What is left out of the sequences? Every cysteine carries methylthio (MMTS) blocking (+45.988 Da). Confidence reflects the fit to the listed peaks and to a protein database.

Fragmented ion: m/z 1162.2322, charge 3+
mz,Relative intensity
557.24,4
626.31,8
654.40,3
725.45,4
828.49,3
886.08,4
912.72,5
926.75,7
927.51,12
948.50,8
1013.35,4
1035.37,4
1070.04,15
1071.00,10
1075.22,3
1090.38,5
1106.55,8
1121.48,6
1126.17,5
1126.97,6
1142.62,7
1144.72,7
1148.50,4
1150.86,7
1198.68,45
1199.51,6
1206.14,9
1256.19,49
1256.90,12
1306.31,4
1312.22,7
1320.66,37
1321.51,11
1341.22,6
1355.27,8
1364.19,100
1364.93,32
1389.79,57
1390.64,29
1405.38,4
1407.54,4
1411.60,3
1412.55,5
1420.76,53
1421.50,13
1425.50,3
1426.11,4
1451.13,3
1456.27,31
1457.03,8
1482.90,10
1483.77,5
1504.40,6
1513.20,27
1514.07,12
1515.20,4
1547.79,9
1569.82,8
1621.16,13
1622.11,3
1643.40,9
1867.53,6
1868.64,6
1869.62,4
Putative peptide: AQFLNALSEDGSINEASMSEEILSQSYGPLKR
Estimated confidence: 99%
Mods: none | Monoisotopic mass: 3483.6828 Da | Error: -2.3 ppm | Explained intensity: 50% | Source protein: BRO1 domain-containing protein (BEMITA_LOCUS14268, A0A9P0FA93) | Location: 577-608
Peak labels: 1035.37 = y9, 1148.50 = y10, 1070.04 = y19^2, 1198.68 = y22^2, 1256.19 = y23^2, 1320.66 = y24^2, 1364.19 = y25^2, 1420.76 = y26^2, 1456.27 = y27^2, 1513.20 = y28^2, 1569.82 = y29^2, 1643.40 = y30^2, 1355.27 = y25-H2O^2, 557.24 = b5-NH3, 828.49 = b8-NH3, 948.50 = y8 or y17^2

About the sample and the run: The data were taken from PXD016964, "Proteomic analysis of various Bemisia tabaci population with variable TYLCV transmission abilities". Biological source: Bemisia tabaci. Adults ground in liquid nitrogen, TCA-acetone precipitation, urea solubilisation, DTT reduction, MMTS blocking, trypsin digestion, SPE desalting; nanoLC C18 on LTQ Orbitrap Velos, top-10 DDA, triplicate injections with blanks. Sample conditions: material: whole adult insects; medium: cotton seedlings. Proteins were cut into peptides with trypsin. Mass spectrometer used: LTQ Orbitrap Velos. Fragments were measured at unit resolution, so match them within 0.5 m/z.